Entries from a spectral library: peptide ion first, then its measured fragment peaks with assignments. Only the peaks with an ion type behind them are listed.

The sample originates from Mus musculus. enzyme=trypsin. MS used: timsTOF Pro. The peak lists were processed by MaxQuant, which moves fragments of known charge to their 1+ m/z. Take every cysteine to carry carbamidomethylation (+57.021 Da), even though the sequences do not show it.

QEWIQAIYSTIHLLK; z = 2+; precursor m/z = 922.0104
[
258.109 / 10 <b2>
373.281 / 5 <y3>
426.175 / 6 <b3-H2O>
427.160 / 24 <b3-NH3>
428.230 / 9 <internal WIQ>
444.187 / 51 <b3>
510.340 / 22 <y4>
529.276 / 7 <a4>
539.259 / 9 <b4-H2O>
540.245 / 23 <b4-NH3>
557.270 / 27 <b4>
623.425 / 8 <y5>
667.317 / 6 <b5-H2O>
668.306 / 11 <b5-NH3>
685.330 / 14 <b5>
724.471 / 10 <y6>
728.374 / 6 <a6>
739.341 / 29 <b6-NH3>
756.367 / 19 <b6>
811.502 / 25 <y7>
852.422 / 6 <b7-NH3>
869.448 / 8 <b7>
974.566 / 46 <y8>
1087.650 / 28 <y9>
1158.687 / 35 <y10>
1269.721 / 10 <y11-NH3>
1286.745 / 25 <y11>
1399.826 / 12 <y12>
1585.906 / 12 <y13>
1679.884 / 7 <b14-NH3>
1843.010 / 100 <parent>
]
How sure: very high

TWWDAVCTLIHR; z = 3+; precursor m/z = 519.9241
[
260.138 / 24 <a2>
302.112 / 5 <internal WD>
373.148 / 16 <internal WDA>
425.261 / 21 <y3>
472.219 / 6 <internal WDAV>
485.264 / 7 <y8++>
538.343 / 36 <y4>
542.779 / 15 <y9++>
639.393 / 32 <y5>
642.266 / 8 <b5-H2O>
660.275 / 5 <b5>
799.424 / 100 <y6>
898.486 / 14 <y7>
969.523 / 11 <y8>
970.530 / 13 <y8 M+1>
1067.546 / 5 <y9-NH3>
1084.558 / 11 <y9>
1253.605 / 36 <y10-NH3>
1270.634 / 43 <y10>
]
How sure: very high

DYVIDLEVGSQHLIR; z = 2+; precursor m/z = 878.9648
[
251.101 / 4 <a2>
279.096 / 10 <b2>
378.165 / 20 <b3>
401.286 / 2 <y3>
457.228 / 1 <internal DLEV>
471.246 / 4 <internal IDLE>
491.250 / 3 <b4>
538.346 / 4 <y4>
576.325 / 1 <y10++>
606.275 / 13 <b5>
666.403 / 3 <y5>
719.357 / 6 <b6>
736.409 / 1 <y6-NH3>
739.916 / 3 <y13++>
753.433 / 5 <y6>
810.456 / 24 <y7>
848.404 / 5 <b7>
909.522 / 16 <y8>
1020.563 / 1 <y9-H2O>
1038.567 / 14 <y9>
1151.649 / 7 <y10>
1266.675 / 13 <y11>
1379.759 / 13 <y12>
1623.894 / 3 <y14-H2O>
1756.918 / 100 <parent>
]
How sure: very high

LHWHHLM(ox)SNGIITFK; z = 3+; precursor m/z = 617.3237
[
251.149 / 37 <b2>
294.180 / 16 <y2>
395.229 / 42 <y3>
508.314 / 10 <y4>
546.292 / 14 <a4>
574.289 / 18 <b4>
671.824 / 19 <b11++>
711.342 / 33 <b5>
800.404 / 35 <y13++>
971.464 / 11 <b7>
1139.604 / 13 <y10>
1165.559 / 13 <b10-CH4SO>
1201.565 / 15 <a10>
1212.544 / 10 <b10-NH3>
1229.560 / 91 <b10>
1276.672 / 34 <y11>
1278.647 / 18 <b11-CH4SO>
1413.732 / 13 <y12>
1455.732 / 17 <b12>
1535.805 / 12 <y13-CH4SO>
1672.864 / 30 <y14-CH4SO>
1736.859 / 69 <y14>
1849.957 / 100 <parent>
]
How sure: very high

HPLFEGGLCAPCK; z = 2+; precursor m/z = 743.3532
[
235.120 / 4 <b2>
404.194 / 8 <y3>
475.230 / 3 <y4>
487.252 / 1 <internal PLFE>
624.309 / 2 <b5>
635.267 / 2 <y5>
862.390 / 2 <y8>
991.432 / 2 <y9>
993.454 / 1 <b9-H2O>
1064.500 / 2 <b10-H2O>
1082.506 / 5 <b10>
1138.496 / 2 <y10>
1251.580 / 4 <y11>
1348.636 / 19 <y12>
1485.694 / 100 <parent>
]
How sure: very high